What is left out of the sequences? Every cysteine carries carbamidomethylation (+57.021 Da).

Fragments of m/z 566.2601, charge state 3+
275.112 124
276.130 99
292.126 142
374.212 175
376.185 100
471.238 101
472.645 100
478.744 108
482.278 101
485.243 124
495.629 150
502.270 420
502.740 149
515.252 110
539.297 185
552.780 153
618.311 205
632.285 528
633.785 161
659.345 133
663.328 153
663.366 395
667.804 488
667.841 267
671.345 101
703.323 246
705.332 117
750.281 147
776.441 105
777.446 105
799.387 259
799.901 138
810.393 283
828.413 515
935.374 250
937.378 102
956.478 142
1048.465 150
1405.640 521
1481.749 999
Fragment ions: b3 at 292.126, y9(2+) at 478.744, y4 at 482.278, y5 at 539.297, y11(2+) at 632.285, y12(2+) at 667.804, y13(2+) at 703.323, y8-H2O at 810.393, y8 at 828.413, y9 at 956.478, y13 at 1405.640
ID: AGYAACFQSAMGHVAR
Estimated confidence: good
Error: -1.5 ppm | Organism: Caulobacter vibrioides | Measured neutral mass: 1695.758 Da | Peptide ends: one end was not made by the enzyme

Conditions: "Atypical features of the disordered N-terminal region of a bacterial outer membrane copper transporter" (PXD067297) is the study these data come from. Taxon: Caulobacter vibrioides NA1000. Recorded for this sample: strain: NA1000; medium: PYE. Cleavage enzyme: trypsin. The experiment used timsTOF Pro as its mass spectrometer.